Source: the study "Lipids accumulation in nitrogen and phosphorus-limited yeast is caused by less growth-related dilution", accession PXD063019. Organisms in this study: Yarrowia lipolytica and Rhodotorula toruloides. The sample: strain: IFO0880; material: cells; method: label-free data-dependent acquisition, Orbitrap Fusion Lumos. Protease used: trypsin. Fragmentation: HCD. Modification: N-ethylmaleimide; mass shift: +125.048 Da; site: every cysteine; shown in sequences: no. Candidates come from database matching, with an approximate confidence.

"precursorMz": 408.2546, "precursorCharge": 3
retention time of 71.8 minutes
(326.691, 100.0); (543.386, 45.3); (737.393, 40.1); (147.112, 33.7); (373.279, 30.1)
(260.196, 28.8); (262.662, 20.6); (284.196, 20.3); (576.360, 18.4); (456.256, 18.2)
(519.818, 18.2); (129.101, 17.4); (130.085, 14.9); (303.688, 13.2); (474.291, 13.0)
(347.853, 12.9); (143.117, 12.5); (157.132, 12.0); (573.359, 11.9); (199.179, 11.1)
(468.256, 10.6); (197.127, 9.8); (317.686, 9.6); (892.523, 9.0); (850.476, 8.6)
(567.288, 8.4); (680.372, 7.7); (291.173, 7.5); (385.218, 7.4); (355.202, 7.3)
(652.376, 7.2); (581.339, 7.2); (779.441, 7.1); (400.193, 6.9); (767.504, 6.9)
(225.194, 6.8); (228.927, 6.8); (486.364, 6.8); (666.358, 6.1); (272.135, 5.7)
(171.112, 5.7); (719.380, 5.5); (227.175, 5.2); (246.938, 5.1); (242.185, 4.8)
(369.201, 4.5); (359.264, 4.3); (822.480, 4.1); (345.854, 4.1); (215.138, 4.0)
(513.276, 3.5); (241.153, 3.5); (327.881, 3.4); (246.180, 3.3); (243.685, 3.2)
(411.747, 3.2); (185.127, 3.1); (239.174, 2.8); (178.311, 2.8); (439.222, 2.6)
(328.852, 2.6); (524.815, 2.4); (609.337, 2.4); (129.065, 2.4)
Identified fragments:
y1 147.11
y2 260.20
y3 373.28
y4 486.36
y4^2 243.69
y5 543.39
y7 767.50
y9^2 519.82
y10^2 576.36
b2 185.13
b4 456.26
b5 567.29
b6 680.37
b7 737.39
b7^2 369.20
b8 850.48
y1-H2O 129.10
y1-NH3 130.09
y2-H2O 242.19
b7-H2O 719.38
a2 157.13
a6 652.38
a8 822.48
int. LG-CO 143.12
int. LG 171.11
int. IL-CO 199.18
int. IL 227.18
int. RD 272.14
int. LGI 284.20
int. LRD 385.22
Potential peptides:
1. ALRDE[Dehydrated]LGILLK	85%
2. something else	15%
Formula: C56H99N15O15
Cleavages seen: 9 of 10
Precursor neutral mass: 1221.742 Da
Order not shown by the fragments: R3-D4